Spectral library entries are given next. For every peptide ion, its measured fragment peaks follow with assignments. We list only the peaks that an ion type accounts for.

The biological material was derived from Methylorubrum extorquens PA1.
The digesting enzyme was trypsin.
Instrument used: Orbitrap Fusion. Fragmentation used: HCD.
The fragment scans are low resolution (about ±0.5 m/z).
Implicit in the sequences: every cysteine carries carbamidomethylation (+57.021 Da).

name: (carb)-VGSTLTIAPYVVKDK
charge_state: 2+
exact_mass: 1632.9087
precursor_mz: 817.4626
mass: [200.12, 259.25, 269.06, 287.16, 370.07, 371.12, 390.21, 483.31, 489.32, 501.32, 567.57, 584.30, 665.66, 697.39, 746.45, 848.65, 849.67, 919.62, 920.51, 1032.68, 1033.66, 1133.68, 1134.70, 1246.72, 1247.86, 1347.80]
h: [11, 12, 17, 21, 87, 11, 23, 35, 12, 12, 18, 36, 12, 25, 25, 75, 20, 100, 31, 44, 29, 78, 21, 26, 10, 13]
annotation: ["b(2)", "a(3)", "b(3)-H2O", "b(3)", "b(4)-H2O", "b(4)-H2O isotope", "y(3)", "b(5)-H2O", "y(4)", "b(5)", "y(10)²⁺", "b(6)-H2O", "y(12)-H2O²⁺", "b(7)-H2O", "y(14)²⁺", "y(7)", "y(7) isotope", "y(8)", "y(8) isotope", "y(9)", "y(9) isotope", "y(10)", "y(10) isotope", "y(11)", "y(11) isotope", "y(12)"]
Confidence: 0.85

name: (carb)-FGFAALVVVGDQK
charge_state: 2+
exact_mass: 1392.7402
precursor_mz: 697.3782
mass: [120.20, 129.14, 163.08, 191.16, 248.13, 258.14, 275.17, 367.09, 390.24, 447.14, 466.15, 467.29, 537.20, 538.25, 546.34, 645.41, 646.32, 650.41, 744.48, 745.49, 749.42, 857.60, 858.57, 928.60, 999.75]
h: [53, 8, 18, 14, 41, 21, 19, 31, 25, 43, 100, 8, 72, 9, 41, 50, 11, 29, 48, 9, 12, 36, 9, 46, 38]
annotation: ["imm(F)", "y(1)-H2O", "a(1)", "b(1)", "b(2)", "y(2)-NH3", "y(2)", "a(3)", "y(3)", "y(4)", "b(4)", "b(4) isotope", "b(5)", "b(5) isotope", "y(5)", "y(6)", "y(6) isotope", "b(6)", "y(7)", "y(7) isotope", "b(7)", "y(8)", "y(8) isotope", "y(9)", "y(10)"]
Confidence: 0.90